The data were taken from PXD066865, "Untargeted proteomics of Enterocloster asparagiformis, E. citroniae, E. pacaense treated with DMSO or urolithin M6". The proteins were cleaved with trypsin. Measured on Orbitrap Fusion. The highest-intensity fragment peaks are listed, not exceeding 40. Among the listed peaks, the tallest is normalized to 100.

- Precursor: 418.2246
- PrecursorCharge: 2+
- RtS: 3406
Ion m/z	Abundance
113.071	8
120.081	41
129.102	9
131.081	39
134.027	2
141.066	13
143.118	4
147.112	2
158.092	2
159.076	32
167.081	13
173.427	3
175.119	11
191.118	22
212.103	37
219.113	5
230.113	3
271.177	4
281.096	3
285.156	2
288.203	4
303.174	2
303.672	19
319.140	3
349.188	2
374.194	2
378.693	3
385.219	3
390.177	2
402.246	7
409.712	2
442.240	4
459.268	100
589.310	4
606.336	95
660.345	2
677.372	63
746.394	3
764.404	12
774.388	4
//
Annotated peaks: 175.119 y1 +R | 288.203 y2 +I | 402.246 y3 +N | 459.268 y4 +G | 606.336 y5 +F | 303.672 y5 2+ | 677.372 y6 +A | 764.404 y7 +S | 159.076 b2 +AS | 230.113 b3 +A | 158.092 y1-NH3 | 271.177 y2-NH3 | 385.219 y3-NH3 | 442.240 y4-NH3 | 589.310 y5-NH3 | 660.345 y6-NH3 | 746.394 y7-H2O | 374.194 y7-NH3 2+ | 141.066 b2-H2O | 212.103 b3-H2O | 131.081 a2 | 409.712 prec-NH3 2+ | 191.118 int. AF-CO | 219.113 int. AF | 285.156 int. GNI | 319.140 int. FGN | 390.177 int. AFGN | 120.081 imm. F
First choice: ASAFGNIR [99%]
Modified residues: none | Precursor mass error: -0.2 ppm | Share of listed intensity explained: 91% | Precursor neutral mass: 834.435 Da